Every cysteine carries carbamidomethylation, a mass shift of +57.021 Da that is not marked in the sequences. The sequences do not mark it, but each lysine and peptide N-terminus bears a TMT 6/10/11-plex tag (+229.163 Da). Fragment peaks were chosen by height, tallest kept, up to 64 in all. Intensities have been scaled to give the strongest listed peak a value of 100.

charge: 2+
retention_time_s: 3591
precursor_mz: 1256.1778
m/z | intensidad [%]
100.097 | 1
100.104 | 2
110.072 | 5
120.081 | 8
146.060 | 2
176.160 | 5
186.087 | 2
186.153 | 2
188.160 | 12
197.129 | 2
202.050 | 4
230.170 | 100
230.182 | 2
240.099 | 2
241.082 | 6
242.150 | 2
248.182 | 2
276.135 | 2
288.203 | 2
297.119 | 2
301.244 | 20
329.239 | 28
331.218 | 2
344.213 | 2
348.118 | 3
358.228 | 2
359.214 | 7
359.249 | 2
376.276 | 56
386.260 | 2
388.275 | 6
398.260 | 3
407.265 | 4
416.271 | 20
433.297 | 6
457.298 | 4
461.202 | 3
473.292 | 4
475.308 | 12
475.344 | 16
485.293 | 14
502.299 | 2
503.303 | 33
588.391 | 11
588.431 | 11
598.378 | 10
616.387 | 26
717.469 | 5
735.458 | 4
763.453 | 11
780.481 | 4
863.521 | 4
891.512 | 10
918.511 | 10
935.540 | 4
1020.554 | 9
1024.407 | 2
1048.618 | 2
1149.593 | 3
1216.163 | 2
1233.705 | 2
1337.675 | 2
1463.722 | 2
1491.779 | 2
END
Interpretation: VSSIFQEEEGQIW(+31.99)ELVK
Assignment confidence: 0.90
Chemical formula: C108[13C]8H181N23[15N]2O36
Calculated monoisotopic mass: 2510.3310 Da
Error: +4.0 ppm
Bonds covered: 15 of 16
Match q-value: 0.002
Protein: Nestin (Nes, Q6P5H2)
Position in protein: 483-499
Taxon: Mus musculus
Neutral mass: 2510.341 Da
Residues whose order the peaks leave open: G10-Q11
Assigned peaks: {"y1+": 376.276, "y2+": 475.344, "y3+": 588.431, "y4+": 717.469, "y5+": 935.540, "y6+": 1048.618, "y8+": 1233.705, "y10+": 1491.779, "b1+": 329.239, "b2+": 416.271, "b3+": 503.303, "b4+": 616.387, "b5+": 763.453, "b6+": 891.512, "b7+": 1020.554, "b8+": 1149.593, "b11+": 1463.722, "y1-NH3+": 359.249, "y5-NH3+": 918.511, "b2-H2O+": 398.260, "b3-H2O+": 485.293, "b4-H2O+": 598.378, "a1+": 301.244, "a2+": 388.275, "a3+": 475.308, "a4+": 588.391, "a5+": 735.458, "a6+": 863.521, "internal-GQ": 186.087, "internal-QI": 242.150, "internal-FQ": 276.135, "internal-W(+31.99)E": 348.118, "internal-IW(+31.99)E": 461.202, "F immonium": 120.081, "cleaved tag": 230.170}

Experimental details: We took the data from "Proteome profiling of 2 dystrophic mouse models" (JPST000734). Sample organism: Mus musculus. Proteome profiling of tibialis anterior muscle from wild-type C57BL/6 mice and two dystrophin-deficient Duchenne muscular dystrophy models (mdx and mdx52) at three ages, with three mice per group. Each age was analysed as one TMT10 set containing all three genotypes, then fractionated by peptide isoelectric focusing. Sample details: strain: C57BL/6 background; material: tibialis anterior muscle; health: mixed: healthy and Duchenne muscular dystrophy models; time: 16 weeks of age; multiplexed genotypes: wild type, mdx, mdx52 (3 mice each); fraction: IEF fraction 31. The enzyme used for digestion was trypsin. The spectra come from Q Exactive, and fragmentation was by HCD.